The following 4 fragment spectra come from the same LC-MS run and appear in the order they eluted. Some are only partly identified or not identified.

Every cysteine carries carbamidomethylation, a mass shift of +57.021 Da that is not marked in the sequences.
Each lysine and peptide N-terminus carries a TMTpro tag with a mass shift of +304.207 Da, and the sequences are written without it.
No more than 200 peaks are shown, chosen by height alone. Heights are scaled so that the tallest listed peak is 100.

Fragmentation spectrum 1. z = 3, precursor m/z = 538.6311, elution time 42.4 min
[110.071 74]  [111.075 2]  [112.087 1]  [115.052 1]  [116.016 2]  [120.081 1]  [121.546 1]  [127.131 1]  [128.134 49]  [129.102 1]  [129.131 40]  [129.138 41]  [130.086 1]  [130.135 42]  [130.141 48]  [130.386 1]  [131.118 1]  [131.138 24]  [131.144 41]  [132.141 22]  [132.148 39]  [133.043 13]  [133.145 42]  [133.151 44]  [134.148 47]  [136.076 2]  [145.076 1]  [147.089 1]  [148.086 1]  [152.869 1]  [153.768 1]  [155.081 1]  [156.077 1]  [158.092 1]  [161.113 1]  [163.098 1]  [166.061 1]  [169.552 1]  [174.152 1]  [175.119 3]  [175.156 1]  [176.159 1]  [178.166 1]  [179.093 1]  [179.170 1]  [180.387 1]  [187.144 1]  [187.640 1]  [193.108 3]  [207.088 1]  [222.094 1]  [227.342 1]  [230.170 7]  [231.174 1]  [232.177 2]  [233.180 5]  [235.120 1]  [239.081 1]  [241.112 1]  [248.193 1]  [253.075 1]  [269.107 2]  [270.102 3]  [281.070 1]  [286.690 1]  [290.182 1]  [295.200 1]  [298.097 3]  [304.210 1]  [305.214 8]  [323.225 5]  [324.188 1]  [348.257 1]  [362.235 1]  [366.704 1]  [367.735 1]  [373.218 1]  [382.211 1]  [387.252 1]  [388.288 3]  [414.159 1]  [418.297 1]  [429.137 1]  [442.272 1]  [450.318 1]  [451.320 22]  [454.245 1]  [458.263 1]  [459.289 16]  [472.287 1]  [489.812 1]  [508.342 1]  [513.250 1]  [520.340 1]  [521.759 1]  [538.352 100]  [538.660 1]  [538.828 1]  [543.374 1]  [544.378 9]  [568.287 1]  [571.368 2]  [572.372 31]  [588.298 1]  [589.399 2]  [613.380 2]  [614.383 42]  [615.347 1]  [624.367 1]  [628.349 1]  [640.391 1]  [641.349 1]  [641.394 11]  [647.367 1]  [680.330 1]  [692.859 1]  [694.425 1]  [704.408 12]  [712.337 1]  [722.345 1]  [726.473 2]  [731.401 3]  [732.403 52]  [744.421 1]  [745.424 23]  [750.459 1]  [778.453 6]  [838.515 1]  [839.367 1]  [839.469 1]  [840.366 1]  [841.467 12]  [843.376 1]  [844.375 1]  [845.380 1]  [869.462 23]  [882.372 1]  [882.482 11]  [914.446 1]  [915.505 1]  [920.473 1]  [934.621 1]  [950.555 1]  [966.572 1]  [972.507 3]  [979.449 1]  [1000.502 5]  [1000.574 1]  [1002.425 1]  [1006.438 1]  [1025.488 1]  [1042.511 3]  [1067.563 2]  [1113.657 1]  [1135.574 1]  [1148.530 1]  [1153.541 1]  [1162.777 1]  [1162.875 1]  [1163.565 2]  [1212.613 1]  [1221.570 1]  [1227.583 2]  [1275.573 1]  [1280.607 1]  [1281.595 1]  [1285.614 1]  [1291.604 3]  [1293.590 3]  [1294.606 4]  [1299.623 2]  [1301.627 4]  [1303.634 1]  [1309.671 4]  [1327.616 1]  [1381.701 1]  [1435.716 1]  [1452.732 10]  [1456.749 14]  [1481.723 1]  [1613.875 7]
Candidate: PGLCHMYK
Certainty: highly likely
Modified residues: only the fixed ones | Molecular formula: C60[13C]14H118N14[15N]4O17S2 | Precursor error: -0.0 ppm | Backbone bonds with an ion: 7 of 7
Identified fragments:
y1: 451.320
y2: 614.383
y3: 745.424
y3^2: 373.218
y4: 882.482
y5: 1042.511
y5^2: 521.759
y7: 1212.613
b2: 459.289
b3: 572.372
b4: 732.403
b5: 869.462
b6: 1000.502
b7: 1163.565
y5-NH3: 1025.488
y5-NH3^2: 513.250
a3: 544.378
a4: 704.408
a5: 841.467
a6: 972.507
a7: 1135.574
precursor: 1613.875
HM-CO internal: 241.112
HM internal: 269.107
CH-CO internal: 270.102
CH internal: 298.097
CHM internal: 429.137
imm. H: 110.071
imm. C(cam): 133.043
imm. Y: 136.076
whole tag: 305.214
reporter: 127.131
reporter: 128.134
reporter: 129.131
reporter: 129.138
reporter: 130.135
reporter: 130.141
reporter: 131.138
reporter: 131.144
reporter: 132.141
reporter: 132.148
reporter: 133.145
reporter: 133.151
reporter: 134.148
imm. H+i: 111.075

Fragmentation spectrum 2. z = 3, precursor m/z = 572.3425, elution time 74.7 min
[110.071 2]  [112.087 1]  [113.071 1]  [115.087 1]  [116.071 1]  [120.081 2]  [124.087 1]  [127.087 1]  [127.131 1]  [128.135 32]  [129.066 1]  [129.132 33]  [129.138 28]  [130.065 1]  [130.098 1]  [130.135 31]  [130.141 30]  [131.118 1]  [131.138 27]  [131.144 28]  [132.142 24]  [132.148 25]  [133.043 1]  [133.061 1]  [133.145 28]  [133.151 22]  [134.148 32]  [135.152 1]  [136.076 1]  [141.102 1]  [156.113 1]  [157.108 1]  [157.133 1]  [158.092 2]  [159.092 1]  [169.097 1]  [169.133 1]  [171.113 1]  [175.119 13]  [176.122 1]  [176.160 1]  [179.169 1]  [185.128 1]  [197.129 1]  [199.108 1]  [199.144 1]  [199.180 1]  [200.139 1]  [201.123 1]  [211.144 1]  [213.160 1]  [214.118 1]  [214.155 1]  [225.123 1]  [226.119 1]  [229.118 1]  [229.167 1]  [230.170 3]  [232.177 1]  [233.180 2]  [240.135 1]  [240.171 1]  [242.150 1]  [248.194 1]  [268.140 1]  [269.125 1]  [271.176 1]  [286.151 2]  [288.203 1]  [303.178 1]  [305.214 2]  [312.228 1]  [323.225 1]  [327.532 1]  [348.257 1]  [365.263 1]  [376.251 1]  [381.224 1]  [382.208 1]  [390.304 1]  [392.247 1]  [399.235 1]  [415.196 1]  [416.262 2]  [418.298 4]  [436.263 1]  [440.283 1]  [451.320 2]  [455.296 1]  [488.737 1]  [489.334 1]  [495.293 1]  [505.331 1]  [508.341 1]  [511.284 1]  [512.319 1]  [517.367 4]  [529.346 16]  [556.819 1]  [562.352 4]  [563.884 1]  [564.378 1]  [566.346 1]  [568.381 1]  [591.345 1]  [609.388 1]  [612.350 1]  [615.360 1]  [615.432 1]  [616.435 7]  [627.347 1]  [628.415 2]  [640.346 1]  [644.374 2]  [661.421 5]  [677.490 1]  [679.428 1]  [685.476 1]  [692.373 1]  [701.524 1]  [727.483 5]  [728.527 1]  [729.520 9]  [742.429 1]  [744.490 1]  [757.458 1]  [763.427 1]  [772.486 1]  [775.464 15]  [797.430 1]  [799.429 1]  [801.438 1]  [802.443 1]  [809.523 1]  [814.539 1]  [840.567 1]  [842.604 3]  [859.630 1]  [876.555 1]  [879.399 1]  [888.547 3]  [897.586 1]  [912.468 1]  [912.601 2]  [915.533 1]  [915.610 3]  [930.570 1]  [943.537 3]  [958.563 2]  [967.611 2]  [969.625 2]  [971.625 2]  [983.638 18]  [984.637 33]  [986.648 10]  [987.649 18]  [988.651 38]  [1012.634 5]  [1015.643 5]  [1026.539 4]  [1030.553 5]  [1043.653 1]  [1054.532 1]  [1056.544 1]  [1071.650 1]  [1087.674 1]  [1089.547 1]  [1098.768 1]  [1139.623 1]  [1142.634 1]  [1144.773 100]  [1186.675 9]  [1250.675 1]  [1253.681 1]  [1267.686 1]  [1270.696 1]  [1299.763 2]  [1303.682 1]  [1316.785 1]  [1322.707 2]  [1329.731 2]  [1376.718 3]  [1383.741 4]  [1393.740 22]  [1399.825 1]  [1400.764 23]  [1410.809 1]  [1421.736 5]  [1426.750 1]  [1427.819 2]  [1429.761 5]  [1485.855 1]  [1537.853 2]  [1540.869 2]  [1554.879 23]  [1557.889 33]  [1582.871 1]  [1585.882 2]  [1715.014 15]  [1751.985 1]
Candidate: unassigned

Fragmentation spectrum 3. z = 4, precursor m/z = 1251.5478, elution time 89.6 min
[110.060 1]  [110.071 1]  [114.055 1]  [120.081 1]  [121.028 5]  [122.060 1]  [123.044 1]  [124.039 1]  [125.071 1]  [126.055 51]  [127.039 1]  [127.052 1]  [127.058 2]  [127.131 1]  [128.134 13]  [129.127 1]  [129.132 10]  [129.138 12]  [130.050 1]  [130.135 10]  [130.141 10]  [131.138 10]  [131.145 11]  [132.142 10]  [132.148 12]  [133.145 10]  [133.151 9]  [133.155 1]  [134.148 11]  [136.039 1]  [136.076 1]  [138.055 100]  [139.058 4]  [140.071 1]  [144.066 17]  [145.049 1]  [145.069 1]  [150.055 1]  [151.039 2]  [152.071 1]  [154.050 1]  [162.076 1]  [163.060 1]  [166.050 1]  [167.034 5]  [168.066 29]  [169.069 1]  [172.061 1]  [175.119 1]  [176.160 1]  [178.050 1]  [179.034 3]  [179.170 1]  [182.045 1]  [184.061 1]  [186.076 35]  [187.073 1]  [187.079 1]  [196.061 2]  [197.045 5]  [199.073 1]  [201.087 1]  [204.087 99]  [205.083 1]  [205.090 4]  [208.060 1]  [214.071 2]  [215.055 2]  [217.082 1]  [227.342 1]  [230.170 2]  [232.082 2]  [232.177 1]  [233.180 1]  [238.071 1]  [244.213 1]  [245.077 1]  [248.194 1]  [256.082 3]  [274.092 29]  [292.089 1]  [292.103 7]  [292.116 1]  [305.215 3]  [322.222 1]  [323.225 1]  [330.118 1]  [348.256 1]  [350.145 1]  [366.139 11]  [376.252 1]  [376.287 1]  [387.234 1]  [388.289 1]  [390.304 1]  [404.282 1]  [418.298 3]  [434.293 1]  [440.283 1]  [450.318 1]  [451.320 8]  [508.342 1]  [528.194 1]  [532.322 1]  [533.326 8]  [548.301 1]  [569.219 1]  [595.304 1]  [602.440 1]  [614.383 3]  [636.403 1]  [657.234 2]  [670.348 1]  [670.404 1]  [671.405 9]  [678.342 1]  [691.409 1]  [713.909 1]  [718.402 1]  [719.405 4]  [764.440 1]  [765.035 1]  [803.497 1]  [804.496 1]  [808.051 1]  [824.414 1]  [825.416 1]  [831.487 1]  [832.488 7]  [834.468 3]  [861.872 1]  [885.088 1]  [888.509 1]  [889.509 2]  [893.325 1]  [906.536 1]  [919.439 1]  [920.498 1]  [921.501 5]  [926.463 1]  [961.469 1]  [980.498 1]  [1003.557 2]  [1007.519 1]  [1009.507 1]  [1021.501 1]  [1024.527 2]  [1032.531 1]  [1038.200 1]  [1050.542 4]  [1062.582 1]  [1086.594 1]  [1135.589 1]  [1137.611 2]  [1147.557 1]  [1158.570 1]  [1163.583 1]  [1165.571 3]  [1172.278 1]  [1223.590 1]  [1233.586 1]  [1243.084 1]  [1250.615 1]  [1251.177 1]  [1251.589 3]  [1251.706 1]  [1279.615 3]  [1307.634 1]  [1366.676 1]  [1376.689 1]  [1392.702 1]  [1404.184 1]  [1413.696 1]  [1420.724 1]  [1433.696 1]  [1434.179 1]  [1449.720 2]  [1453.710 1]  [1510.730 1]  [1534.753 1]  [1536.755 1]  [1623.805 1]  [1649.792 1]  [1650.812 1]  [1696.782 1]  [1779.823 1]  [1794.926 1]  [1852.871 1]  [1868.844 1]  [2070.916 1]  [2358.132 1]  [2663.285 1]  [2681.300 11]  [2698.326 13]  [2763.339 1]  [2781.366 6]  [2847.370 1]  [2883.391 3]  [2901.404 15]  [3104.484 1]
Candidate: no confident match

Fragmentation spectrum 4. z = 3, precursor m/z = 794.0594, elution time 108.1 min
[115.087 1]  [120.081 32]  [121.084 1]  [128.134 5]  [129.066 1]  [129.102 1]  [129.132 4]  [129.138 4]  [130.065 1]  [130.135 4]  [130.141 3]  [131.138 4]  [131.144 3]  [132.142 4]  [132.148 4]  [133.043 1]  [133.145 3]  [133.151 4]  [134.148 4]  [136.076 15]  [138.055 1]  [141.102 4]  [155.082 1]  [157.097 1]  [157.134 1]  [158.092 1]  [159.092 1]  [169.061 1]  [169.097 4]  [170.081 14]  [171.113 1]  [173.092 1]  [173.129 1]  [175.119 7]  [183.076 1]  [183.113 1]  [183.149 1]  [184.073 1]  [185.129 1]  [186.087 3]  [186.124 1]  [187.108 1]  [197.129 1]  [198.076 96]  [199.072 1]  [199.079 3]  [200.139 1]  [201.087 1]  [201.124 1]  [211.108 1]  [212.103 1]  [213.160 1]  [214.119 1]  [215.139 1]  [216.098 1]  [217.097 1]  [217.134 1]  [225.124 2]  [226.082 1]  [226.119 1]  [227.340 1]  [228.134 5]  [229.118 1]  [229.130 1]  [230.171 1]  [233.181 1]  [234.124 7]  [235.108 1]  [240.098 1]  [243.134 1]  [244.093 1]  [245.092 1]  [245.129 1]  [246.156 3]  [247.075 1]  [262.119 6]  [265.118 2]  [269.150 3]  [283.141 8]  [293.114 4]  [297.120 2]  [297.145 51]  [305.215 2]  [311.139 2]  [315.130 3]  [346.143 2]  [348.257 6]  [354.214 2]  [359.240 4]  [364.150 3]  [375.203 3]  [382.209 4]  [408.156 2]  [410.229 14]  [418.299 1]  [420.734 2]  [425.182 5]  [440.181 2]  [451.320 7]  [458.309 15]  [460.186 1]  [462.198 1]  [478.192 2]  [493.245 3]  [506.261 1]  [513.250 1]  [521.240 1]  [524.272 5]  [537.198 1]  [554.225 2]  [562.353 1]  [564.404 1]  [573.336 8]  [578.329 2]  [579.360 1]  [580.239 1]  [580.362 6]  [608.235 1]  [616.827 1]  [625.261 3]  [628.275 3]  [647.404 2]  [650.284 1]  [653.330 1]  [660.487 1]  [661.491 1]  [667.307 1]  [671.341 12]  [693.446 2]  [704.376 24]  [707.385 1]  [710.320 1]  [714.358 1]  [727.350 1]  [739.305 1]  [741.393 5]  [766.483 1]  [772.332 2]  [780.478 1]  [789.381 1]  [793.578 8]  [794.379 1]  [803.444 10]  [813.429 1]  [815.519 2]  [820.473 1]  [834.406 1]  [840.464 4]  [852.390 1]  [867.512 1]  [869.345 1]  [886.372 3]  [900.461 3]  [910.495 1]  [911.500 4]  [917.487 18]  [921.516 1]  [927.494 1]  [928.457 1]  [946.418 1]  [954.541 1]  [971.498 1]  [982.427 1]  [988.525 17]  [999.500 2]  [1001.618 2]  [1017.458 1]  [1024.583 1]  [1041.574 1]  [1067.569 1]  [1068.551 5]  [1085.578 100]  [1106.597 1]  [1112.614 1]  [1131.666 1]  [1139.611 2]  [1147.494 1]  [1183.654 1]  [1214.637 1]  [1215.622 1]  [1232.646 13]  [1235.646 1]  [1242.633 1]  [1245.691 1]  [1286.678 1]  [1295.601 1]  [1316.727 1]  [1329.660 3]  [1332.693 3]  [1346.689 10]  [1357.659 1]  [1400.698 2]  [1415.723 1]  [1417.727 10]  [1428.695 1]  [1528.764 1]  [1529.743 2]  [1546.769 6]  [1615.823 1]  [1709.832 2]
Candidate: no confident match

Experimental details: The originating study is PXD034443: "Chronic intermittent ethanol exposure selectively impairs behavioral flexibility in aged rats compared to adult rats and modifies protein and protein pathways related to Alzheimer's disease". Sample: Rattus norvegicus. Recorded for this sample: material: hippocampus; time: aged (70 weeks old at start); tmt mix: ethanol gavage and water gavage rats; fraction: 1. For digestion, trypsin was used. Instrument used: Q Exactive HF.